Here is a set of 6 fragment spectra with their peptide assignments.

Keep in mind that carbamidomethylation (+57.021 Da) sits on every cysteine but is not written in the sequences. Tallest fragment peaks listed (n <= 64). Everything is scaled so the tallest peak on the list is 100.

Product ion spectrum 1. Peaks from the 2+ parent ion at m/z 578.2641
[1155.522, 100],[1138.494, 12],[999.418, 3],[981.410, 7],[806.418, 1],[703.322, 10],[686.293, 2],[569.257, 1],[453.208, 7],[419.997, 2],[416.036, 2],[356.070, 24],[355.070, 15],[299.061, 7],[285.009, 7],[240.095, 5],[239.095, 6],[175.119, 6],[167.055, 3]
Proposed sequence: RAQMTDYDR
Estimated confidence: highly likely, 90%
Formula: C46H74N16O17S; Monoisotopic mass: 1154.5139 Da; Mass error: -0.2 ppm; Order not fixed by the main ion series: A2-D6, Y7-D8
Fragment assignments: 175.119 y1+; 453.208 y3+; 999.418 y8+; 703.322 b6+; 981.410 b8+; 686.293 b6-NH3+; 569.257 prec-H2O++; 1155.522 prec+

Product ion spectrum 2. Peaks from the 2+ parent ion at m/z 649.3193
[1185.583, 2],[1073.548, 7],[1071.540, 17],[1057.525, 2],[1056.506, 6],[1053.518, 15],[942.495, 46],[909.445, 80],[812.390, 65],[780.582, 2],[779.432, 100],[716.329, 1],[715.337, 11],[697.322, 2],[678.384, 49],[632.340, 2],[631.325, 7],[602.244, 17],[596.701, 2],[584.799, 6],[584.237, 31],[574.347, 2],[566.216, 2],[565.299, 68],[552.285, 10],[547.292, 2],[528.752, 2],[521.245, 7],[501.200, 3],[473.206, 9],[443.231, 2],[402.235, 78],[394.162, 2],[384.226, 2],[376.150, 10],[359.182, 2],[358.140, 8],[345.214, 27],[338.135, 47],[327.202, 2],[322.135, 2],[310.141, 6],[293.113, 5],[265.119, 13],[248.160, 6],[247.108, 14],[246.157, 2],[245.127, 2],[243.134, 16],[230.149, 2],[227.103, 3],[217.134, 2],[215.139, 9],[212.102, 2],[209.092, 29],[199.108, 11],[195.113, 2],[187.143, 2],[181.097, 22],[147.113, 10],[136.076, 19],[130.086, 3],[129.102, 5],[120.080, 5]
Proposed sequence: EPEYTLYGPTK
Estimated confidence: almost certain, 99%
Formula: C60H88N12O20; Monoisotopic mass: 1296.6238 Da; Mass error: +0.2 ppm; Order not fixed by the main ion series: none
Fragment assignments: 147.113 y1+; 248.160 y2+; 345.214 y3+; 402.235 y4+; 565.299 y5+; 678.384 y6+; 779.432 y7+; 942.495 y8+; 1071.540 y9+; 584.799 y10++; 227.103 b2+; 129.102 y1-H2O+; 130.086 y1-NH3+; 230.149 y2-H2O+; 327.202 y3-H2O+; 384.226 y4-H2O+; 547.292 y5-H2O+; 1053.518 y9-H2O+; 209.092 b2-H2O+; 338.135 b3-H2O+; 501.200 b4-H2O+; 602.244 b5-H2O+; 715.337 b6-H2O+; 199.108 a2+; 187.143 internal TL-CO; 215.139 internal TL; 247.108 internal YT-H2O; 265.119 internal YT; 293.113 internal EY; 376.150 internal EYT-H2O; 394.162 internal EYT; 136.076 imm(Y)

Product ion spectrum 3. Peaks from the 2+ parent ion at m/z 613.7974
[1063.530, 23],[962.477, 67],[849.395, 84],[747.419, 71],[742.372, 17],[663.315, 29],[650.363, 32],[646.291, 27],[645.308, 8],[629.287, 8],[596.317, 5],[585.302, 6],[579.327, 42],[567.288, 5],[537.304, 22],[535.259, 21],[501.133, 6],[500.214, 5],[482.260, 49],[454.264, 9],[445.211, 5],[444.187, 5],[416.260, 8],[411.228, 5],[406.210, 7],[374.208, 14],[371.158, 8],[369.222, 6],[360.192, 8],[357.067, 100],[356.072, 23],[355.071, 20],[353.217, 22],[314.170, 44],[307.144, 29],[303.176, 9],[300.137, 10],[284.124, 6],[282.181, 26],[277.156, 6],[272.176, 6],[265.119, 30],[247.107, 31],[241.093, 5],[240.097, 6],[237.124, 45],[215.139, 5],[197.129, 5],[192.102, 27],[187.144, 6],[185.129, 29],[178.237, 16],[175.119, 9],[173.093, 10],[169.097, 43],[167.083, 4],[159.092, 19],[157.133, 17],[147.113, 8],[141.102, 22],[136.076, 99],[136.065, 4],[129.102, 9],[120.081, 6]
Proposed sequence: YTLWQEVCK
Estimated confidence: almost certain, 99%
Formula: C56H83N13O16S; Monoisotopic mass: 1225.5801 Da; Mass error: +0.1 ppm; Order not fixed by the main ion series: none
Fragment assignments: 147.113 y1+; 307.144 y2+; 406.210 y3+; 535.259 y4+; 663.315 y5+; 849.395 y6+; 962.477 y7+; 1063.530 y8+; 265.119 b2+; 129.102 y1-H2O+; 645.308 y5-H2O+; 646.291 y5-NH3+; 247.107 b2-H2O+; 360.192 b3-H2O+; 237.124 a2+; 444.187 internal WQE; 136.076 imm(Y); 159.092 imm(W)

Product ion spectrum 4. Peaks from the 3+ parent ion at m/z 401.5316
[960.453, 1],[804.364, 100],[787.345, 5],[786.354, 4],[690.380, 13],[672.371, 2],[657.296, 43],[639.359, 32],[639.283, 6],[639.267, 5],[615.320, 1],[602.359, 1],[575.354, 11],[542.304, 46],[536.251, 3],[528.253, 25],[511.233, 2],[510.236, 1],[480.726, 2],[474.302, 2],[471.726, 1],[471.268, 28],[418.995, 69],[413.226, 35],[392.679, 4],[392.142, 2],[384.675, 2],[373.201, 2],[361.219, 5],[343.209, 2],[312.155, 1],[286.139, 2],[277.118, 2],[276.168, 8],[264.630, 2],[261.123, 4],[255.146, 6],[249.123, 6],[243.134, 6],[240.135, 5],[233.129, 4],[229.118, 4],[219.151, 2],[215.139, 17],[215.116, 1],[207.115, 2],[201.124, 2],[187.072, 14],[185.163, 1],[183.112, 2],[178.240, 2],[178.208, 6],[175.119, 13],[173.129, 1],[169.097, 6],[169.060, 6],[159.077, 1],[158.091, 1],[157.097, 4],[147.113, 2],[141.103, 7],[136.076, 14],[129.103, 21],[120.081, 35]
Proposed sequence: IEGVFEDHTR
Estimated confidence: almost certain, 99%
Formula: C52H79N15O18; Monoisotopic mass: 1201.5728 Da; Mass error: +0.2 ppm; Order not fixed by the main ion series: I1-E2, G3-V4
Fragment assignments: 175.119 y1+; 276.168 y2+; 413.226 y3+; 207.115 y3++; 528.253 y4+; 264.630 y4++; 657.296 y5+; 804.364 y6+; 960.453 y8+; 480.726 y8++; 243.134 b2+; 158.091 y1-NH3+; 639.283 y5-H2O+; 786.354 y6-H2O+; 787.345 y6-NH3+; 471.726 y8-H2O++; 536.251 y9-H2O++; 215.139 a2+; 129.103 internal GV-CO; 157.097 internal GV; 159.077 internal EG-CO; 169.060 internal EG-H2O; 187.072 internal EG; 249.123 internal FE-CO; 277.118 internal FE; 286.139 internal EGV; 392.142 internal FED; 120.081 imm(F)

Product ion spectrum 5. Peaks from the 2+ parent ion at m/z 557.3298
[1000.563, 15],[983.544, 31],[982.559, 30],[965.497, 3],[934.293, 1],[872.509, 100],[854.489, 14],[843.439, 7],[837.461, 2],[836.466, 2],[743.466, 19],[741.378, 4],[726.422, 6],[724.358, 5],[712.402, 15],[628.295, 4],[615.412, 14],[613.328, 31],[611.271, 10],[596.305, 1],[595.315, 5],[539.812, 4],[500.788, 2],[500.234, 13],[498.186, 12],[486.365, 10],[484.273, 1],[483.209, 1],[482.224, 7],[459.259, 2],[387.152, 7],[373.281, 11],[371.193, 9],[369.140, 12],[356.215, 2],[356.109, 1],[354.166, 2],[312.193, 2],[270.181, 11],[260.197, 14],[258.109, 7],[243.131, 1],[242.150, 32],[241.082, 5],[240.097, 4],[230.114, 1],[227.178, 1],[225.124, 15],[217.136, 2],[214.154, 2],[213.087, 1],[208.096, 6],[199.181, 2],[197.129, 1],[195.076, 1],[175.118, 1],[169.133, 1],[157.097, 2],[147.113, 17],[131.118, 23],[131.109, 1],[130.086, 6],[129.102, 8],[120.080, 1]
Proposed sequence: LQEQELIIK
Estimated confidence: almost certain, 99%
Formula: C50H88N12O16; Monoisotopic mass: 1112.6441 Da; Mass error: +0.8 ppm; Order not fixed by the main ion series: none
Fragment assignments: 147.113 y1+; 260.197 y2+; 373.281 y3+; 486.365 y4+; 615.412 y5+; 743.466 y6+; 872.509 y7+; 1000.563 y8+; 500.788 y8++; 242.150 b2+; 371.193 b3+; 628.295 b5+; 741.378 b6+; 129.102 y1-H2O+; 130.086 y1-NH3+; 982.559 y8-H2O+; 983.544 y8-NH3+; 225.124 b2-NH3+; 354.166 b3-NH3+; 482.224 b4-NH3+; 611.271 b5-NH3+; 724.358 b6-NH3+; 214.154 a2+; 199.181 internal LI-CO; 227.178 internal LI; 230.114 internal QE-CO; 240.097 internal QE-H2O; 258.109 internal QE; 356.215 internal ELI; 369.140 internal EQE-H2O; 387.152 internal EQE; 484.273 internal QELI; 500.234 internal EQEL

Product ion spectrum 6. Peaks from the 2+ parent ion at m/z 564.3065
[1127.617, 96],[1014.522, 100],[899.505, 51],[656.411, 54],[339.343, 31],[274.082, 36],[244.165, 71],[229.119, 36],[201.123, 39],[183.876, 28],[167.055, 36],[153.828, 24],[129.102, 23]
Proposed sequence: IDDQGNIKPK
Estimated confidence: highly likely, 90%
Formula: C48H82N14O17; Monoisotopic mass: 1126.5982 Da; Mass error: +0.2 ppm; Order not fixed by the main ion series: D3-Q4, G5-K8, P9-K10
Fragment assignments: 244.165 y2+; 656.411 y6+; 1014.522 y9+; 229.119 b2+; 129.102 y1-H2O+; 201.123 a2+

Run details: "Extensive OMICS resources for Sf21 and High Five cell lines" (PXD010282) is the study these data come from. The study's record names Spodoptera frugiperda and Trichoplusia ni. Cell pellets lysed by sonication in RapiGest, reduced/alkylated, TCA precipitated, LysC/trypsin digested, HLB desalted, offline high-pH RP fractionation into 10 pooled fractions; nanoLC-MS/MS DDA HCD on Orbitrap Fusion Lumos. Cleavage enzyme: trypsin. Processing: isotope clusters collapsed and converted to charge 1; other peaks left as measured.